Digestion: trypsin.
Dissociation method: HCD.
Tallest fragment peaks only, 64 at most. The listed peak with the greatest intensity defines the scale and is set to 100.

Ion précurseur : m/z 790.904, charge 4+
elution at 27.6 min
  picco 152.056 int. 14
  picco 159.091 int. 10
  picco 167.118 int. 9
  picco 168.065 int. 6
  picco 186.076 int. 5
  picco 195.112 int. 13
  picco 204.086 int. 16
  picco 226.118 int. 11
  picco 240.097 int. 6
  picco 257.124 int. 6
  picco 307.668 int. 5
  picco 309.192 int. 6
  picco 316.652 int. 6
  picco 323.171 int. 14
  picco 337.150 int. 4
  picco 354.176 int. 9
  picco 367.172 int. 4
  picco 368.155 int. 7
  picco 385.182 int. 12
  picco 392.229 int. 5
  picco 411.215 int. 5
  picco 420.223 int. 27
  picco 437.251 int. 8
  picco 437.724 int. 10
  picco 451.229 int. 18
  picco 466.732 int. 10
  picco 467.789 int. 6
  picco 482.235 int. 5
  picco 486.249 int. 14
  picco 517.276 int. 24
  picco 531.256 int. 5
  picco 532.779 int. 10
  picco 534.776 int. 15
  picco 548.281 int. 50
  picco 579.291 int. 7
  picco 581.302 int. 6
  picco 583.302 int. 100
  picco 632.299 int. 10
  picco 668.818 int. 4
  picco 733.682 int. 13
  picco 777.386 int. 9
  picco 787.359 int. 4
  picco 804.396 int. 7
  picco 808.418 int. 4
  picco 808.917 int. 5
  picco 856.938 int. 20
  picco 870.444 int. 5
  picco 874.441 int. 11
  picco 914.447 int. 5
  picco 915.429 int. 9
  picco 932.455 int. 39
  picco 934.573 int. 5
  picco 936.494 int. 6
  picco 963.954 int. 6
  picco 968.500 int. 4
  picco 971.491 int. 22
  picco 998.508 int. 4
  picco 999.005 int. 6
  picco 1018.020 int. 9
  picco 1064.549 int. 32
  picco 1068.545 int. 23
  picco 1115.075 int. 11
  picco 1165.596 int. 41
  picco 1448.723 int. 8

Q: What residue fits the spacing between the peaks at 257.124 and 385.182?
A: Taking the difference yields 128.058, in agreement with glutamine (Q), residue mass 128.059.

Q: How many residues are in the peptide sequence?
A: Number of residues: 29.

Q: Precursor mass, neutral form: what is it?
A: It is 3159.587 Da, since (m/z − 1.00728) × 4 gives that value.

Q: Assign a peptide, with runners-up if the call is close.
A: QQQPPPQQPPPPQPPPQQPPPPPSYSPAR (prob. 98%)

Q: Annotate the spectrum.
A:
int(PP-CO): 167.12
int(PP): 195.11
int(QP): 226.12
b2-NH3: 240.10
b2: 257.12
int(QPP): 323.17
int(QQP): 354.18
b3-H2O: 367.17
b3-NH3: 368.16
b3: 385.18
int(QPPP): 420.22
y8^2+: 437.72
int(QQPP): 451.23
b4: 482.24
y9^2+: 486.25
int(PPPPQ): 517.28
y10^2+: 534.78
int(PPPQQ): 548.28
b5: 579.29
y11^2+: 583.30
y7: 777.39
b7: 804.40
y15^2+: 808.42
y15^2+ 13C: 808.92
y16^2+: 856.94
y8: 874.44
b8-H2O: 914.45
b8-NH3: 915.43
b8: 932.46
y9: 971.49
y19^2+: 1018.02
y10: 1068.55
y21^2+: 1115.08
y11: 1165.60
b13: 1448.72

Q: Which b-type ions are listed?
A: b2, b3, b4, b5, b7, b8 and b13.

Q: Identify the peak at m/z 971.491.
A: Peak m/z 971.491 -> y9: the last 9 residues (PPPSYSPAR), charge 1+.

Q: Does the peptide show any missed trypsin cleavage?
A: No site was missed.

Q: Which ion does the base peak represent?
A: The signal at m/z 583.302 is annotated y11^2+: the last 11 residues (PPPPPSYSPAR), charge 2+.